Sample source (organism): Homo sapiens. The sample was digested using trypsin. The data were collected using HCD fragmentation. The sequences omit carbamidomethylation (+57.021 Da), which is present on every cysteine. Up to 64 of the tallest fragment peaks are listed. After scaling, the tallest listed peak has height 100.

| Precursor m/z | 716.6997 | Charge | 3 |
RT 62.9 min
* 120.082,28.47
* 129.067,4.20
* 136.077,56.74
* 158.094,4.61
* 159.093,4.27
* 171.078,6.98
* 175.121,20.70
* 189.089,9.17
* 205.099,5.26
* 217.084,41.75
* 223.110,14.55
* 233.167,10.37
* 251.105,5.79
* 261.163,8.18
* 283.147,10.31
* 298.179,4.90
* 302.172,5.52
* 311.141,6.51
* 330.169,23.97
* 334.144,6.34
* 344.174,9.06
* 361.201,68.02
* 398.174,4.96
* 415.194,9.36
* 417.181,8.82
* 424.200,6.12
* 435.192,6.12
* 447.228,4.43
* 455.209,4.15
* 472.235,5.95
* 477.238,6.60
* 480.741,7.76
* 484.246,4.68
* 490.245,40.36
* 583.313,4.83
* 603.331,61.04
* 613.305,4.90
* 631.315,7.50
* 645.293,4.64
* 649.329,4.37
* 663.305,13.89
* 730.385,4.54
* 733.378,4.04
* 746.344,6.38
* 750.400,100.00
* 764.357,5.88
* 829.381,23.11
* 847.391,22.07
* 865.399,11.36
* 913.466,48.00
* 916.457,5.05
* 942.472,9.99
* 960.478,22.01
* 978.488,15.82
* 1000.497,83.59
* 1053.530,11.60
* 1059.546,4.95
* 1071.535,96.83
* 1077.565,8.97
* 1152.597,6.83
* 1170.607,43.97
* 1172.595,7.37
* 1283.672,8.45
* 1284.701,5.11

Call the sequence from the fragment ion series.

Precursor record: m/z 716.6997 | charge 3+ | neutral mass 2147.077 Da.

In the y series, reading runs from the C-terminus and begins at water plus a proton (19.018):
y1 175.121: +156.103 = R
y2 361.201: +186.080 = W
y3 490.245: +129.044 = E
y4 603.331: +113.086 = L/I
y5 750.400: +147.069 = F
y6 913.466: +163.066 = Y
y7 1000.497: +87.031 = S
y8 1071.535: +71.038 = A
y9 1170.607: +99.072 = V
Delta mass, final y ion to intact peptide (MH+): 977.48 = a gap that this step does not resolve

With a proton (1.007) as the starting point, the b ladder from the N-terminus reads:
b2 217.084: +216.077 = tentatively D + T, or E + S, order unknown
b3 330.169: +113.085 = L/I
b4 477.238: +147.069 = F
b(n) 663.305: +186.067 = tentatively W, or A + D, or E + G, order unknown
b(n) 764.357: +101.052 = T
b(n) 865.399: +101.042 = T
b(n) 978.488: +113.089 = L/I
b(n) 1077.565: +99.077 = V

Putting the steps together: <216.077>LF<186.067>TTLVASYFLEWR. This is not a full sequence. Mass does not tell L from I, so L stands for either.

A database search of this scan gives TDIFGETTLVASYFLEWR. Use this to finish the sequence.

TD accounts for the 216.077 gap (calc. 216.075).
GE accounts for the 186.067 gap (calc. 186.064).
The peptide's calculated mass is 2147.058 Da.

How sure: 0.99
Labelled peaks:
- 175.12: y1
- 361.20: y2
- 490.25: y3
- 603.33: y4
- 750.40: y5
- 913.47: y6
- 1000.50: y7
- 1071.54: y8
- 1170.61: y9
- 217.08: b2
- 330.17: b3
- 477.24: b4
- 663.31: b6
- 764.36: b7
- 865.40: b8
- 978.49: b9
- 1077.57: b10
- 158.09: y1-NH3
- 344.17: y2-NH3
- 472.24: y3-H2O
- 733.38: y5-NH3
- 1053.53: y8-H2O
- 1152.60: y9-H2O
- 645.29: b6-H2O
- 746.34: b7-H2O
- 847.39: b8-H2O
- 960.48: b9-H2O
- 1059.55: b10-H2O
- 189.09: a2
- 302.17: a3
- 205.10: int FG
- 223.11: int SY-CO
- 233.17: int IF-CO
- 251.11: int SY
- 261.16: int IF
- 283.15: int YF-CO
- 311.14: int YF
- 334.14: int FGE
- 398.17: int SYF
- 435.19: int FGET
- 447.23: int IFGE
- 120.08: imm. F
- 136.08: imm. Y
- 159.09: imm. W